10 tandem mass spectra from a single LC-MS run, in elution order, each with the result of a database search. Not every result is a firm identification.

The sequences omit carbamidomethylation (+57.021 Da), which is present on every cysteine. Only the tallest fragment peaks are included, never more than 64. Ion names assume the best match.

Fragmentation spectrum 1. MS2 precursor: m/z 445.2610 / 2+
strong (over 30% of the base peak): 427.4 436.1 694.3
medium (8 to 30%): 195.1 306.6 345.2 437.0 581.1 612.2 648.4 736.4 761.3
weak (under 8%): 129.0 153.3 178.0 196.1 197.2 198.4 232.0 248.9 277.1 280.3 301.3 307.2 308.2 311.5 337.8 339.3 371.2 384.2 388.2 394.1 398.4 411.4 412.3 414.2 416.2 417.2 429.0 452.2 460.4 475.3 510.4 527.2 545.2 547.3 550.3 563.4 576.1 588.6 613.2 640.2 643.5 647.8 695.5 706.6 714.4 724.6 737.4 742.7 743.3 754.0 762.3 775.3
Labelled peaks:
* 345.2 = y3 +LGR
* 460.4 = y4 +D
* 547.3 = y5 +S
* 648.4 = y6 +T
* 761.3 = y7 +L
* 545.2 = b5
* 412.3 = b4-H2O
* 436.1 = prec-H2O++
* 762.3 = y7 iso1
Peptide: KLTSDLGR [fairly confident, 95%]

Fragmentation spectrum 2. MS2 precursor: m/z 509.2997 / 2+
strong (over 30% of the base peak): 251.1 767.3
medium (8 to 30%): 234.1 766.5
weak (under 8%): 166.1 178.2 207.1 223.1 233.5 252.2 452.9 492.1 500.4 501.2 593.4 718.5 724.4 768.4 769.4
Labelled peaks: -
Peptide: unassigned

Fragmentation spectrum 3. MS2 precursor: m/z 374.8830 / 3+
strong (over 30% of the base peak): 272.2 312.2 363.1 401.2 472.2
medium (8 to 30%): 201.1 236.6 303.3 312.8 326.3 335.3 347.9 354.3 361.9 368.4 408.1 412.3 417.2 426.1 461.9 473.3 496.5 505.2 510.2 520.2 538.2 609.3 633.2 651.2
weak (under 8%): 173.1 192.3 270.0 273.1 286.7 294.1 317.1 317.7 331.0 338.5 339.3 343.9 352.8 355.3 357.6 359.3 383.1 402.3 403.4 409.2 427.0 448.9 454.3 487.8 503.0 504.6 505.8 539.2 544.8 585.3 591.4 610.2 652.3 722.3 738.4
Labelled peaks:
* 272.2 = y2 +PR
* 286.7 = y5++ +TAQ
* 335.3 = y6++ +P
* 426.1 = b9++
* 417.2 = b9-H2O++
Peptide: VVSPAPTAQPR [fairly confident, 95%]

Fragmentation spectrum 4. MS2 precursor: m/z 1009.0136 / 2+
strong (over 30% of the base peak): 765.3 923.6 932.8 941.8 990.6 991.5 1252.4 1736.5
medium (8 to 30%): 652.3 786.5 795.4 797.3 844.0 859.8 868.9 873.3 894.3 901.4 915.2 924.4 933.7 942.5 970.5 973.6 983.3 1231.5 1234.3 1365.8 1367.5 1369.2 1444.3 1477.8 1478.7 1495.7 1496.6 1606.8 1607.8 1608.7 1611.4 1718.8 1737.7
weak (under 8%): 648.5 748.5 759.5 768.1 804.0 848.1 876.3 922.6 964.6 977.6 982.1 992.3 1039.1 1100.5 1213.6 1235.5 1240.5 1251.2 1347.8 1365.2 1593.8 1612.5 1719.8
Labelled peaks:
* 652.3 = y5
* 894.3 = b8
* 1365.8 = b12
* 748.5 = y6-H2O
* 1718.8 = y14-NH3
* 876.3 = b8-H2O
* 1347.8 = b12-H2O
* 1495.7 = b13-NH3
* 1496.6 = b13-NH3 iso1
* 1719.8 = y14-NH3 iso1
Peptide: SPPQEQINMLLNFKDDK [fairly confident, 90%]

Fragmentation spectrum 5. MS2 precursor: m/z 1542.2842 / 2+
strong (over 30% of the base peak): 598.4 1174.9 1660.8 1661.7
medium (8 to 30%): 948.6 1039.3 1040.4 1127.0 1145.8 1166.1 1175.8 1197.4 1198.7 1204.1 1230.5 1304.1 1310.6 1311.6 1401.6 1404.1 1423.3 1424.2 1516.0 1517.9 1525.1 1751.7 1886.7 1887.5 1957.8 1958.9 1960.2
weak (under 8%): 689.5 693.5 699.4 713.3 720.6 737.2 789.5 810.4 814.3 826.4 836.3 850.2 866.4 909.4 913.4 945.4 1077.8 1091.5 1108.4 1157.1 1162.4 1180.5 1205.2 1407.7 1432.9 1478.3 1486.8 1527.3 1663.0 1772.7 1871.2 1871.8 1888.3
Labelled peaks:
* 598.4 = y5
* 1039.3 = y9
* 1310.6 = y12 +PSS
* 1660.8 = y16
* 1886.7 = y18 +PE
* 1174.9 = y23++
* 1404.1 = y28++
* 1197.4 = b13
* 1772.7 = y17-NH3
* 913.4 = b10-NH3
* 1180.5 = b13-NH3
* 1423.3 = y29-H2O++ or b15
* 1957.8 = y19 or b21
* 1311.6 = y12 iso1
* 1661.7 = y16 iso1
* 1887.5 = y18 iso1
Peptide: YGGSVGSQPPPVAPEPGPVPSSPSQEPPTKR [fairly confident, 90%]

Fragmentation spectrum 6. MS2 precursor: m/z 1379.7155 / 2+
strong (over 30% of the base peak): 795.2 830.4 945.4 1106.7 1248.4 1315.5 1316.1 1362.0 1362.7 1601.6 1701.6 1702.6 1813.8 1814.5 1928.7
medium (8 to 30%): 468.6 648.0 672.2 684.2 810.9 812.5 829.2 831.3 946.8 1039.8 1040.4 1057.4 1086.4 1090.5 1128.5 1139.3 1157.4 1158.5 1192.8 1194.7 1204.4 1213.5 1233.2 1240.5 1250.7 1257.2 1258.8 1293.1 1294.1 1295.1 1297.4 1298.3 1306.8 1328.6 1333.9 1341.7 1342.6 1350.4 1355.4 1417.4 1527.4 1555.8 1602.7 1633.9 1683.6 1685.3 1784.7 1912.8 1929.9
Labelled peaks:
* 830.4 = y7
* 945.4 = y8 +D
* 1157.4 = y10 +PD
* 1417.4 = y12 +PY
* 1701.6 = y14 +RK
* 1194.7 = y20++
* 829.2 = b8
* 1057.4 = b10 +ID
* 1213.5 = b11 +R
* 1341.7 = b12 +K
* 1601.6 = b14 +PY
* 1813.8 = b16 +PD
* 1928.7 = b17 +D
* 1086.4 = b19++ +EN
* 1192.8 = b21++ +LV
* 1257.2 = b22++ +E
* 684.2 = y6-NH3
* 1912.8 = y16-NH3
* 1040.4 = b10-NH3
* 831.3 = y7 iso1
* 1602.7 = b14 iso1
* 1702.6 = y14 iso1
Peptide: VALSNMNVIDRKPYPDDENLVEVK [confident, 99%]

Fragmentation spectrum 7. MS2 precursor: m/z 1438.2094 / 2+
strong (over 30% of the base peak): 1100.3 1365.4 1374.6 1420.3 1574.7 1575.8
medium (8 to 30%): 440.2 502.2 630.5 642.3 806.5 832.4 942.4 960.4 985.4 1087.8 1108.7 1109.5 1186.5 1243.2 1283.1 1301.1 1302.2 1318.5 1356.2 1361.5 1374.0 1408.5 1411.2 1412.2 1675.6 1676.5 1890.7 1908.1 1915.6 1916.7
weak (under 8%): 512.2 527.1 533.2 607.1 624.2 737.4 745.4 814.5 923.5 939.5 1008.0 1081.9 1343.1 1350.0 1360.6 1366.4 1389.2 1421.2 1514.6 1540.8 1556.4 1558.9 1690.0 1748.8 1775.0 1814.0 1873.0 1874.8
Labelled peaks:
* 745.4 = y6
* 960.4 = y9 +SGA
* 1186.5 = y11 +LI
* 1574.7 = y14 +KPY
* 1690.0 = y15 +D
* 1890.7 = y18 +SGG
* 985.4 = b8
* 1301.1 = b12
* 1915.6 = b17
* 1365.4 = b25++
* 942.4 = y9-H2O
* 527.1 = b5-NH3
* 642.3 = b6-NH3
* 1302.2 = b12 iso1
* 1575.8 = y14 iso1
* 1916.7 = b17 iso1
Peptide: GVNCIDYYSGGDKPYLISGADDRLVK [fairly confident, 90%]

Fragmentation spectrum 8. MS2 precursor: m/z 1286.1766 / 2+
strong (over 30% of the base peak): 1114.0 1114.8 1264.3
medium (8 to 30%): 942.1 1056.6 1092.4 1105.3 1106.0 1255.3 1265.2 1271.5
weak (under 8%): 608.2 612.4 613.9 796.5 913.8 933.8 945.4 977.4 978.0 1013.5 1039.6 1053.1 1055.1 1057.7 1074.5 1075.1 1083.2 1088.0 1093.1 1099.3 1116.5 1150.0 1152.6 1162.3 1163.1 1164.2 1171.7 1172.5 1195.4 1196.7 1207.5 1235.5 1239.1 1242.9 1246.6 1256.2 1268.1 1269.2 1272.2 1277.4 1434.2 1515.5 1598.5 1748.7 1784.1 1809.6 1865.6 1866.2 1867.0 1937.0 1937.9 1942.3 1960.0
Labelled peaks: -
Peptide: none found

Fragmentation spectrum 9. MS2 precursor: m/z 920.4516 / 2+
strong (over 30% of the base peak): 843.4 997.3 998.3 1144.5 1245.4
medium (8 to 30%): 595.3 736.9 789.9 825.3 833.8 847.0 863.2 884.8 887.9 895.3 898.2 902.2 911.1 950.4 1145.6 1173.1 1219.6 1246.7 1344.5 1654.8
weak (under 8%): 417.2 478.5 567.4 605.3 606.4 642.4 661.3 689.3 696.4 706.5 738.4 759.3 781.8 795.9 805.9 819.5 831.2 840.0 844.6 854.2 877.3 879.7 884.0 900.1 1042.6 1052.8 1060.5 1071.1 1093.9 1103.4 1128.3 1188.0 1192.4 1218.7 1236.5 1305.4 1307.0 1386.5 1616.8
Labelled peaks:
* 997.3 = y8
* 1144.5 = y9 +F
* 1245.4 = y10 +T
* 1344.5 = y11 +V
* 1654.8 = y13 +YF
* 595.3 = b5
* 696.4 = b6 +T
* 843.4 = b7 +F
* 1103.4 = b9 +PY
* 825.3 = b7-H2O
* 567.4 = a5
* 911.1 = prec-H2O++
* 844.6 = b7 iso1
* 998.3 = y8 iso1
* 1145.6 = y9 iso1
Peptide: GKYFVTFPYPYMNGR [confident, 99%]

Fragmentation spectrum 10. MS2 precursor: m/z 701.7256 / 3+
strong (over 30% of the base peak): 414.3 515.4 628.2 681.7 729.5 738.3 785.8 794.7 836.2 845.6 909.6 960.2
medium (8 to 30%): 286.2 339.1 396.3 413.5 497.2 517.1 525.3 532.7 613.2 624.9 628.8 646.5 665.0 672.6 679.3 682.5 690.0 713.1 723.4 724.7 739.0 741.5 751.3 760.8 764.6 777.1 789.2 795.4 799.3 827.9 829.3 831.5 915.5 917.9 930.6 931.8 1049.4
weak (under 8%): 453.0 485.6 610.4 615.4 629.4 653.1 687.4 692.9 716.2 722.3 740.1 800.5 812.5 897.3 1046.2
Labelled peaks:
* 515.4 = y5
* 628.2 = y6 +L
* 845.6 = y16++
* 414.3 = b3 +YHL
* 738.3 = b13++
* 610.4 = y6-H2O
* 396.3 = b3-H2O
* 729.5 = b13-H2O++
* 681.7 = b12++ or y13++
* 741.5 = y7 or b6
* 794.7 = y15++ or b14++
Peptide: YHLTEPGLASRHLLSPVGR [fairly confident, 90%]

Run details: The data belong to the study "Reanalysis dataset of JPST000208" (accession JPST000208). The material is from Homo sapiens. SILAC-labelled cell lysates (SW480 light, SW620 heavy) mixed, digested, separated by strong cation exchange fractionation followed by reversed-phase nanoLC-MS/MS with CID on an LTQ Orbitrap Velos. The sample: material: cultured cells; health: colorectal cancer; mixed cell lines: SW480 (non-metastatic) and SW620 (metastatic). The enzyme used for digestion was trypsin. Instrument: LTQ Orbitrap Velos. MS2 resolution: low (0.5 m/z tolerance).